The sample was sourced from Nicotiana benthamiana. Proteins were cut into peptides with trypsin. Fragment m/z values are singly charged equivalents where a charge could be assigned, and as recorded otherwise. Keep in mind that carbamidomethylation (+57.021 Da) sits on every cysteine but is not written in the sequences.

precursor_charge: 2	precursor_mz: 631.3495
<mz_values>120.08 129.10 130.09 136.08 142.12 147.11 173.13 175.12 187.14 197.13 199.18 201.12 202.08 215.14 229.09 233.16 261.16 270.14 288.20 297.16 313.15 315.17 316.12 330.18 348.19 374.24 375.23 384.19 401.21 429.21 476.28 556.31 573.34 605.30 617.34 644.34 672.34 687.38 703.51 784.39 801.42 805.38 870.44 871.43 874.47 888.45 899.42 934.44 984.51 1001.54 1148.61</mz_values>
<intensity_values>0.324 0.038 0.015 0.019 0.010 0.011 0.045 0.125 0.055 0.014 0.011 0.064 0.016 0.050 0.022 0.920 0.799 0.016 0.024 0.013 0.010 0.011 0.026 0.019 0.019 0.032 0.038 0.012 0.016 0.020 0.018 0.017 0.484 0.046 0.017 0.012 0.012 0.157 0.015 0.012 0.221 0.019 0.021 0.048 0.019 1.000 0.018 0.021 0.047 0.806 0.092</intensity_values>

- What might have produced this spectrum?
  - IFISNNPTSIR: 0.99

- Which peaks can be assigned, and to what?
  {"120.08": "immonium F", "173.13": "int IS-CO", "175.12": "y1", "201.12": "int IS", "202.08": "int SN", "229.09": "int NN", "233.16": "a2", "261.16": "b2", "288.20": "y2", "297.16": "int ISN-H2O", "315.17": "int ISN", "316.12": "int SNN", "330.18": "int FIS-H2O", "348.19": "int FIS", "374.24": "b3", "375.23": "y3", "401.21": "y7++", "429.21": "int ISNN", "476.28": "y4", "556.31": "y5-NH3", "573.34": "y5", "672.34": "b6-NH3", "687.38": "y6", "784.39": "y7-NH3", "801.42": "y7", "870.44": "b8-NH3", "871.43": "y8-NH3", "888.45": "y8", "984.51": "y9-NH3", "1001.54": "y9", "1148.61": "y10"}

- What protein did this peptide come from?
  WW domain-binding protein 4 (LOC104247135, A0A1U7YB91, Nicotiana sylvestris), residues 18 to 28; it is shared, with other genes numbering 1.